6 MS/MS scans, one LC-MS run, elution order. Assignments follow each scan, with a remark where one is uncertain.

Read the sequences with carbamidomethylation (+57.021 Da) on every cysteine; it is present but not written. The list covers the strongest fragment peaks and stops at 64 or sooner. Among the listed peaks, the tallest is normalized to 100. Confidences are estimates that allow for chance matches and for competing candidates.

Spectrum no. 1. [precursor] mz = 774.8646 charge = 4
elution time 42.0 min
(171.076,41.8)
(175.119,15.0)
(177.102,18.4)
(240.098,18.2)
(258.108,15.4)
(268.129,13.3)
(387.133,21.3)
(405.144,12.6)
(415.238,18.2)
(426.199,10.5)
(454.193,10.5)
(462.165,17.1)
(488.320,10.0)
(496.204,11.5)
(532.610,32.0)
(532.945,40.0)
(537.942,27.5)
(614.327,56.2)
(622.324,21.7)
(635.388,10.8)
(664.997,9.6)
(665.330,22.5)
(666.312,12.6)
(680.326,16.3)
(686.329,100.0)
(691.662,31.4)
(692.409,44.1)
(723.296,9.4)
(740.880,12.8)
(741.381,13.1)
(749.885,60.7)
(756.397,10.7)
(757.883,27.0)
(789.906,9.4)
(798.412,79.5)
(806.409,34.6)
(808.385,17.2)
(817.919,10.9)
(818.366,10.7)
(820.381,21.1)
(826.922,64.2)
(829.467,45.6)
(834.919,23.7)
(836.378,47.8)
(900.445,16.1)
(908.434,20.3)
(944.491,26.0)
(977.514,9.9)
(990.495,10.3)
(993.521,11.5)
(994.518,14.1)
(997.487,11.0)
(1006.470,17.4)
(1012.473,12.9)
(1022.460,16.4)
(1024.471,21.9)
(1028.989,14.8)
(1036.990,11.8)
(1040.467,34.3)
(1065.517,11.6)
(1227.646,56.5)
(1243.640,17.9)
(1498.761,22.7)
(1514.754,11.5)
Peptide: GFP[Oxidation]GPP[Oxidation]GP[Oxidation]DGLP[Oxidation]GSM[Oxidation]GPP[Oxidation]GTPSVDHGFLVTR [15%] / GFP[Oxidation]GP[Oxidation]P[Oxidation]GPDGLP[Oxidation]GSM[Oxidation]GPP[Oxidation]GTPSVDHGFLVTR [15%]
Annotated peaks for the leading candidate:
(171.076,41.8) [int(P[Oxidation]G)]
(175.119,15.0) [y_1]
(177.102,18.4) [a_2]
(240.098,18.2) [int(P[Oxidation]GS-18)]
(258.108,15.4) [int(P[Oxidation]GS)]
(268.129,13.3) [int(P[Oxidation]GP)]
(387.133,21.3) [?]
(405.144,12.6) [int(P[Oxidation]GSM[Oxidation])]
(415.238,18.2) [y_7^2]
(426.199,10.5) [?]
(454.193,10.5) [?]
(462.165,17.1) [int(P[Oxidation]GSM[Oxidation]G)]
(488.320,10.0) [y_4]
(496.204,11.5) [int(PP[Oxidation]GP[Oxidation]D)]
(532.610,32.0) [y_15^3]
(532.945,40.0) [y_15^3 isotope]
(537.942,27.5) [?]
(614.327,56.2) [y_11^2]
(622.324,21.7) [?]
(635.388,10.8) [y_5]
(664.997,9.6) [?]
(665.330,22.5) [?]
(666.312,12.6) [?]
(680.326,16.3) [?]
(686.329,100.0) [y_20^3]
(691.662,31.4) [?]
(692.409,44.1) [y_6]
(723.296,9.4) [?]
(740.880,12.8) [y_14-18^2]
(741.381,13.1) [y_14-18^2 isotope]
(749.885,60.7) [y_14^2]
(756.397,10.7) [?]
(757.883,27.0) [?]
(789.906,9.4) [y_15-17^2]
(798.412,79.5) [y_15^2]
(806.409,34.6) [?]
(808.385,17.2) [?]
(817.919,10.9) [y_16-18^2]
(818.366,10.7) [?]
(820.381,21.1) [?]
(826.922,64.2) [y_16^2]
(829.467,45.6) [y_7]
(834.919,23.7) [?]
(836.378,47.8) [?]
(900.445,16.1) [y_17^2]
(908.434,20.3) [?]
(944.491,26.0) [y_8]
(977.514,9.9) [?]
(990.495,10.3) [?]
(993.521,11.5) [?]
(994.518,14.1) [?]
(997.487,11.0) [?]
(1006.470,17.4) [?]
(1012.473,12.9) [a_11]
(1022.460,16.4) [b_11-18]
(1024.471,21.9) [?]
(1028.989,14.8) [y_20^2]
(1036.990,11.8) [?]
(1040.467,34.3) [b_11]
(1065.517,11.6) [?]
(1227.646,56.5) [y_11]
(1243.640,17.9) [?]
(1498.761,22.7) [y_14]
(1514.754,11.5) [?]

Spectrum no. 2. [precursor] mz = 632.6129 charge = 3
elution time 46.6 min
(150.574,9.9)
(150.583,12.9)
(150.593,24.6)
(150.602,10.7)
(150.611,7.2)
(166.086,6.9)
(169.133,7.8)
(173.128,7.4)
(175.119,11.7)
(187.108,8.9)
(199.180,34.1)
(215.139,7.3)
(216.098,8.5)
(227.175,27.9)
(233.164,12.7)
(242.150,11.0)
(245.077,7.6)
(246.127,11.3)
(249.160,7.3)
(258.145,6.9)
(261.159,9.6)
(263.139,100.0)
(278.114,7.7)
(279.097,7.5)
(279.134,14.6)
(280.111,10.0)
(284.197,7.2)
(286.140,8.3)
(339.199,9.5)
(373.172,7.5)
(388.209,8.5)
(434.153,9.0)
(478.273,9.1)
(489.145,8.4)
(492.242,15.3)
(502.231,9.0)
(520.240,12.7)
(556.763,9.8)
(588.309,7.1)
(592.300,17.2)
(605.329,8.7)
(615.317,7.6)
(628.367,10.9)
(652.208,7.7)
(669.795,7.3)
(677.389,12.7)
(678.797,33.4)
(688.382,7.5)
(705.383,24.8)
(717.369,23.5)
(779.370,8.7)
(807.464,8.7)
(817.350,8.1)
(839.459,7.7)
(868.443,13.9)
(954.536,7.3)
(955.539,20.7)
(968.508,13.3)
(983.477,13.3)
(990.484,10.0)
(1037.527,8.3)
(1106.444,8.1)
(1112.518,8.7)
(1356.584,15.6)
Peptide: IHHGFLYDEEDYNPF [99%]
Mods: none; Molecular formula: C89H114N20O27; Precursor mass error: +0.3 ppm; Protein match: Complement factor H-related protein 5 (CFHR5, Q9BXR6); Species: Homo sapiens
Annotated peaks:
(150.574,9.9) [?]
(150.583,12.9) [?]
(150.593,24.6) [?]
(150.602,10.7) [?]
(150.611,7.2) [?]
(166.086,6.9) [y_1]
(169.133,7.8) [?]
(173.128,7.4) [?]
(175.119,11.7) [?]
(187.108,8.9) [?]
(199.180,34.1) [?]
(215.139,7.3) [?]
(216.098,8.5) [?]
(227.175,27.9) [?]
(233.164,12.7) [?]
(242.150,11.0) [?]
(245.077,7.6) [?]
(246.127,11.3) [?]
(249.160,7.3) [?]
(258.145,6.9) [?]
(261.159,9.6) [?]
(263.139,100.0) [y_2]
(278.114,7.7) [?]
(279.097,7.5) [?]
(279.134,14.6) [?]
(280.111,10.0) [?]
(284.197,7.2) [?]
(286.140,8.3) [?]
(339.199,9.5) [?]
(373.172,7.5) [?]
(388.209,8.5) [b_3]
(434.153,9.0) [?]
(478.273,9.1) [?]
(489.145,8.4) [int(DEED)]
(492.242,15.3) [b_8^2]
(502.231,9.0) [?]
(520.240,12.7) [?]
(556.763,9.8) [b_9^2]
(588.309,7.1) [?]
(592.300,17.2) [b_5]
(605.329,8.7) [?]
(615.317,7.6) [?]
(628.367,10.9) [?]
(652.208,7.7) [?]
(669.795,7.3) [b_11-18^2]
(677.389,12.7) [a_6]
(678.797,33.4) [b_11^2]
(688.382,7.5) [?]
(705.383,24.8) [b_6]
(717.369,23.5) [?]
(779.370,8.7) [?]
(807.464,8.7) [?]
(817.350,8.1) [b_13^2]
(839.459,7.7) [?]
(868.443,13.9) [b_7]
(954.536,7.3) [?]
(955.539,20.7) [?]
(968.508,13.3) [?]
(983.477,13.3) [b_8]
(990.484,10.0) [?]
(1037.527,8.3) [?]
(1106.444,8.1) [?]
(1112.518,8.7) [b_9]
(1356.584,15.6) [b_11]

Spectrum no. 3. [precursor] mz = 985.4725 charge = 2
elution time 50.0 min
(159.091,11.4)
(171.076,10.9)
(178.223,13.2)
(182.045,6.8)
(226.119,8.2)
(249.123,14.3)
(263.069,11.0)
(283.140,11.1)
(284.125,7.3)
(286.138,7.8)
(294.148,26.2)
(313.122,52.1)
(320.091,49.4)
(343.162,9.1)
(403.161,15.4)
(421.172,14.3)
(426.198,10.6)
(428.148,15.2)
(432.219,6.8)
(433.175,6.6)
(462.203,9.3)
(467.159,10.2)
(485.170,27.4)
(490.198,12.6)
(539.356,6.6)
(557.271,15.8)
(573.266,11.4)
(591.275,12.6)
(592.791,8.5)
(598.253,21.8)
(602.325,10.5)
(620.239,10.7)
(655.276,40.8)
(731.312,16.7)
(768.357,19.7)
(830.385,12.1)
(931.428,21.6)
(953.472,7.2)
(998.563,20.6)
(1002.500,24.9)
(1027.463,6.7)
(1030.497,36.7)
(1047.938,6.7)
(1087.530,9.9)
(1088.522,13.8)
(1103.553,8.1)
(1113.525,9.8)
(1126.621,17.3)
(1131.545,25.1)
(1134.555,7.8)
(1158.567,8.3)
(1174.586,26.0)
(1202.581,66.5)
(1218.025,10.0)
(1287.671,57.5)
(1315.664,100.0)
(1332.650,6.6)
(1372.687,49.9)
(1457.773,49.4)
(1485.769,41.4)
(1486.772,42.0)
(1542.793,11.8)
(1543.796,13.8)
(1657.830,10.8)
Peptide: ALCDRDVTVTAIGIGDM[Oxidation]F [99%]
Mods: oxidation on M17; Molecular formula: C83H136N22O29S2; Precursor mass error: +1.0 ppm; Protein match: Collagen alpha-2(VI) chain (COL6A2, P12110); Species: Homo sapiens
Annotated peaks:
(159.091,11.4) [?]
(171.076,10.9) [?]
(178.223,13.2) [?]
(182.045,6.8) [?]
(226.119,8.2) [?]
(249.123,14.3) [y_2-64]
(263.069,11.0) [int(DM[Oxidation])]
(283.140,11.1) [?]
(284.125,7.3) [?]
(286.138,7.8) [int(IGD)]
(294.148,26.2) [?]
(313.122,52.1) [y_2]
(320.091,49.4) [int(GDM[Oxidation])]
(343.162,9.1) [int(GIGD)]
(403.161,15.4) [?]
(421.172,14.3) [y_4-64]
(426.198,10.6) [?]
(428.148,15.2) [y_3]
(432.219,6.8) [?]
(433.175,6.6) [int(IGDM[Oxidation])]
(462.203,9.3) [?]
(467.159,10.2) [y_4-18]
(485.170,27.4) [y_4]
(490.198,12.6) [?]
(539.356,6.6) [?]
(557.271,15.8) [b_10-18^2]
(573.266,11.4) [?]
(591.275,12.6) [y_6-64]
(592.791,8.5) [b_11-18^2]
(598.253,21.8) [y_5]
(602.325,10.5) [?]
(620.239,10.7) [?]
(655.276,40.8) [y_6]
(731.312,16.7) [b_6]
(768.357,19.7) [y_7]
(830.385,12.1) [b_7]
(931.428,21.6) [b_8]
(953.472,7.2) [p-64^2]
(998.563,20.6) [?]
(1002.500,24.9) [a_9]
(1027.463,6.7) [?]
(1030.497,36.7) [b_9]
(1047.938,6.7) [?]
(1087.530,9.9) [?]
(1088.522,13.8) [?]
(1103.553,8.1) [a_10]
(1113.525,9.8) [b_10-18]
(1126.621,17.3) [?]
(1131.545,25.1) [b_10]
(1134.555,7.8) [?]
(1158.567,8.3) [?]
(1174.586,26.0) [a_11]
(1202.581,66.5) [b_11]
(1218.025,10.0) [?]
(1287.671,57.5) [a_12]
(1315.664,100.0) [b_12]
(1332.650,6.6) [?]
(1372.687,49.9) [b_13]
(1457.773,49.4) [a_14]
(1485.769,41.4) [b_14]
(1486.772,42.0) [b_14 isotope]
(1542.793,11.8) [b_15]
(1543.796,13.8) [b_15 isotope]
(1657.830,10.8) [b_16]

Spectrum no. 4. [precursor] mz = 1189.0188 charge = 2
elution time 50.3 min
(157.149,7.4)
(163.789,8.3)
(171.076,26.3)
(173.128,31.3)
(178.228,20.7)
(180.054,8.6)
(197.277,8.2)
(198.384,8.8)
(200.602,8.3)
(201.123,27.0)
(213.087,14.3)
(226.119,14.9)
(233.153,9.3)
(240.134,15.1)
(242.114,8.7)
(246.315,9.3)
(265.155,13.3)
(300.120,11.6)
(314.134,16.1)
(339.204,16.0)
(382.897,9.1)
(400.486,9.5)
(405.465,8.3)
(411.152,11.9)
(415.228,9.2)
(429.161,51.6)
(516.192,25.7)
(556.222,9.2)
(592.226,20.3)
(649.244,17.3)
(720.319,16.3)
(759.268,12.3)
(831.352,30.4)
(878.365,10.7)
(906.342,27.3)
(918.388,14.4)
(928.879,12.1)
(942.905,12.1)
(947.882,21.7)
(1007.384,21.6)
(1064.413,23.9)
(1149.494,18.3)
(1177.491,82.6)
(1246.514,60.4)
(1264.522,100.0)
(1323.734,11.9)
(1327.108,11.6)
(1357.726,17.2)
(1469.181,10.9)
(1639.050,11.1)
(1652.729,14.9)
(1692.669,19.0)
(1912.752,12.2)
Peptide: GSETSHCFTGLSPDTDYGVTVF [90%]
Mods: only the fixed ones; Molecular formula: C103H149N25O38S; Precursor mass error: +0.6 ppm; Protein match: Collagen alpha-1(XII) chain (COL12A1, Q99715); Species: Homo sapiens
Annotated peaks:
(157.149,7.4) [?]
(163.789,8.3) [?]
(171.076,26.3) [?]
(173.128,31.3) [?]
(178.228,20.7) [?]
(180.054,8.6) [?]
(197.277,8.2) [?]
(198.384,8.8) [?]
(200.602,8.3) [?]
(201.123,27.0) [?]
(213.087,14.3) [?]
(226.119,14.9) [?]
(233.153,9.3) [?]
(240.134,15.1) [?]
(242.114,8.7) [?]
(246.315,9.3) [?]
(265.155,13.3) [y_2]
(300.120,11.6) [int(SPD)]
(314.134,16.1) [int(PDT)]
(339.204,16.0) [?]
(382.897,9.1) [?]
(400.486,9.5) [?]
(405.465,8.3) [?]
(411.152,11.9) [?]
(415.228,9.2) [?]
(429.161,51.6) [int(PDTD)]
(516.192,25.7) [?]
(556.222,9.2) [?]
(592.226,20.3) [int(PDTDY)]
(649.244,17.3) [int(PDTDYG)]
(720.319,16.3) [?]
(759.268,12.3) [b_7]
(831.352,30.4) [?]
(878.365,10.7) [?]
(906.342,27.3) [b_8]
(918.388,14.4) [?]
(928.879,12.1) [?]
(942.905,12.1) [?]
(947.882,21.7) [b_18-18^2]
(1007.384,21.6) [b_9]
(1064.413,23.9) [b_10]
(1149.494,18.3) [a_11]
(1177.491,82.6) [b_11]
(1246.514,60.4) [b_12-18]
(1264.522,100.0) [b_12]
(1323.734,11.9) [?]
(1327.108,11.6) [?]
(1357.726,17.2) [?]
(1469.181,10.9) [?]
(1639.050,11.1) [?]
(1652.729,14.9) [?]
(1692.669,19.0) [b_16]
(1912.752,12.2) [b_18]

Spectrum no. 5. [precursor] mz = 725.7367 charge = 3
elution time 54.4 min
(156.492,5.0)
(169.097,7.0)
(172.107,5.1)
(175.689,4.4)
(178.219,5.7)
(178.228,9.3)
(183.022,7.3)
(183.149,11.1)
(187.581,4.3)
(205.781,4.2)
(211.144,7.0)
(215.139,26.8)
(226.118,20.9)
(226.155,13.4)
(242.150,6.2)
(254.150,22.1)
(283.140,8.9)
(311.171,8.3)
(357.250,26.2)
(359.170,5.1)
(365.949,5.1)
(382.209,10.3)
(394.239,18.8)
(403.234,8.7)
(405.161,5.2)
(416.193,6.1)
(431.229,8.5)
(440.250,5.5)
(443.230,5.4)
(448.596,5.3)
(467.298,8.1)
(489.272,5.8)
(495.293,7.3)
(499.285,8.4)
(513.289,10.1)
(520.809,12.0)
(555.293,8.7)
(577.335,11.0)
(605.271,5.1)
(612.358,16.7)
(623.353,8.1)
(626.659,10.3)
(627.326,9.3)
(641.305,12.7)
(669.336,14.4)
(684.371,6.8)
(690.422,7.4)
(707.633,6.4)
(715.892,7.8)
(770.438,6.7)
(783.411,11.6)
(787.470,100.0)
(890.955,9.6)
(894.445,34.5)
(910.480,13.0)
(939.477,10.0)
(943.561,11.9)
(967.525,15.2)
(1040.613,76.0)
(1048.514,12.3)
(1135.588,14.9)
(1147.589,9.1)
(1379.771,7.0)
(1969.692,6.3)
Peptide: AGIPGVGPFGGPQPGVPLGYPIK [90%]
Mods: none; Molecular formula: C104H159N25O26; Precursor mass error: -0.2 ppm; Protein match: Elastin (ELN, P15502); Species: Homo sapiens
Annotated peaks:
(156.492,5.0) [?]
(169.097,7.0) [?]
(172.107,5.1) [?]
(175.689,4.4) [?]
(178.219,5.7) [?]
(178.228,9.3) [?]
(183.022,7.3) [?]
(183.149,11.1) [int(IP-28)]
(187.581,4.3) [?]
(205.781,4.2) [?]
(211.144,7.0) [int(IP)]
(215.139,26.8) [?]
(226.118,20.9) [int(PQ)]
(226.155,13.4) [?]
(242.150,6.2) [b_3]
(254.150,22.1) [int(PGV)]
(283.140,8.9) [int(GPQ)]
(311.171,8.3) [int(PGVG)]
(357.250,26.2) [y_3]
(359.170,5.1) [int(GPFG)]
(365.949,5.1) [?]
(382.209,10.3) [int(QPGV)]
(394.239,18.8) [y_7^2]
(403.234,8.7) [?]
(405.161,5.2) [?]
(416.193,6.1) [?]
(431.229,8.5) [int(PLGY)]
(440.250,5.5) [?]
(443.230,5.4) [?]
(448.596,5.3) [?]
(467.298,8.1) [a_6]
(489.272,5.8) [?]
(495.293,7.3) [b_6]
(499.285,8.4) [?]
(513.289,10.1) [?]
(520.809,12.0) [y_10^2]
(555.293,8.7) [int(PGVGPF)]
(577.335,11.0) [y_5]
(605.271,5.1) [?]
(612.358,16.7) [?]
(623.353,8.1) [?]
(626.659,10.3) [?]
(627.326,9.3) [?]
(641.305,12.7) [?]
(669.336,14.4) [?]
(684.371,6.8) [?]
(690.422,7.4) [y_6]
(707.633,6.4) [?]
(715.892,7.8) [?]
(770.438,6.7) [y_7-17]
(783.411,11.6) [?]
(787.470,100.0) [y_7]
(890.955,9.6) [?]
(894.445,34.5) [?]
(910.480,13.0) [b_11]
(939.477,10.0) [?]
(943.561,11.9) [y_9]
(967.525,15.2) [y_20^2]
(1040.613,76.0) [y_10]
(1048.514,12.3) [?]
(1135.588,14.9) [b_13]
(1147.589,9.1) [?]
(1379.771,7.0) [y_14]
(1969.692,6.3) [?]

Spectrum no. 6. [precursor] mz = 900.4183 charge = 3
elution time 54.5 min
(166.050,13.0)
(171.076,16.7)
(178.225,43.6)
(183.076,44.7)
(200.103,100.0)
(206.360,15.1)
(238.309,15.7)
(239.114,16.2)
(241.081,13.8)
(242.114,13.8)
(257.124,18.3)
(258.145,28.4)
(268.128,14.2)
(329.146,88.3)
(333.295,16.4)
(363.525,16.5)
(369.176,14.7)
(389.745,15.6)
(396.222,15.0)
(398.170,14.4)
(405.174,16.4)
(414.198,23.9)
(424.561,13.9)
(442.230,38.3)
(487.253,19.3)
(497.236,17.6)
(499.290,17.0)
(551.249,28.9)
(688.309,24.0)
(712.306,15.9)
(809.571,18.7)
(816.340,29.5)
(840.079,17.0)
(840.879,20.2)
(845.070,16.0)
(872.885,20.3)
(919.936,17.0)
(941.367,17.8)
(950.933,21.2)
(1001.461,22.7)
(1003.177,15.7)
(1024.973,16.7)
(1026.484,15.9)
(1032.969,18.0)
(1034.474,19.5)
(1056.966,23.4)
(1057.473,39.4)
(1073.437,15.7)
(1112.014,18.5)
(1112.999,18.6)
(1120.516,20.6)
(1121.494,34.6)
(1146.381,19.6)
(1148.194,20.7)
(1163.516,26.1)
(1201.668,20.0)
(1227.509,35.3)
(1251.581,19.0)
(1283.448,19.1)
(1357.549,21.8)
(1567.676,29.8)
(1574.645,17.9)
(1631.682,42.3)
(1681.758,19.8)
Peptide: AQELQQTGVLGAFESSFW[Dioxidation]HM[Oxidation]QEK [85%]
Mods: dioxidation on W18 and oxidation on M20; Molecular formula: C118H175N31O40S; Precursor mass error: -0.1 ppm; Protein match: Laminin subunit beta-2 (LAMB2, P55268); Species: Homo sapiens
Annotated peaks:
(166.050,13.0) [?]
(171.076,16.7) [?]
(178.225,43.6) [?]
(183.076,44.7) [b_2-17]
(200.103,100.0) [b_2]
(206.360,15.1) [?]
(238.309,15.7) [?]
(239.114,16.2) [?]
(241.081,13.8) [?]
(242.114,13.8) [?]
(257.124,18.3) [?]
(258.145,28.4) [y_2-18]
(268.128,14.2) [?]
(329.146,88.3) [b_3]
(333.295,16.4) [?]
(363.525,16.5) [?]
(369.176,14.7) [?]
(389.745,15.6) [?]
(396.222,15.0) [?]
(398.170,14.4) [?]
(405.174,16.4) [int(GAFE)]
(414.198,23.9) [?]
(424.561,13.9) [?]
(442.230,38.3) [b_4]
(487.253,19.3) [y_4-64]
(497.236,17.6) [?]
(499.290,17.0) [?]
(551.249,28.9) [y_4]
(688.309,24.0) [y_5]
(712.306,15.9) [?]
(809.571,18.7) [?]
(816.340,29.5) [y_13^2]
(840.079,17.0) [?]
(840.879,20.2) [?]
(845.070,16.0) [?]
(872.885,20.3) [y_14^2]
(919.936,17.0) [?]
(941.367,17.8) [?]
(950.933,21.2) [y_16^2]
(1001.461,22.7) [y_17^2]
(1003.177,15.7) [?]
(1024.973,16.7) [?]
(1026.484,15.9) [?]
(1032.969,18.0) [?]
(1034.474,19.5) [?]
(1056.966,23.4) [y_18-17^2]
(1057.473,39.4) [y_18-17^2 isotope]
(1073.437,15.7) [?]
(1112.014,18.5) [?]
(1112.999,18.6) [?]
(1120.516,20.6) [y_19-18^2]
(1121.494,34.6) [?]
(1146.381,19.6) [?]
(1148.194,20.7) [?]
(1163.516,26.1) [y_9-64]
(1201.668,20.0) [?]
(1227.509,35.3) [y_9]
(1251.581,19.0) [?]
(1283.448,19.1) [?]
(1357.549,21.8) [?]
(1567.676,29.8) [y_13-64]
(1574.645,17.9) [y_12]
(1631.682,42.3) [y_13]
(1681.758,19.8) [?]

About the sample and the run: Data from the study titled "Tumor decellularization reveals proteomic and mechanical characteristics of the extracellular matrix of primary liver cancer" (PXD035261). The specimen is from Homo sapiens. Enzymatic digestion was performed using trypsin. Fragmentation was carried out by HCD, with Orbitrap Fusion Lumos as the instrument.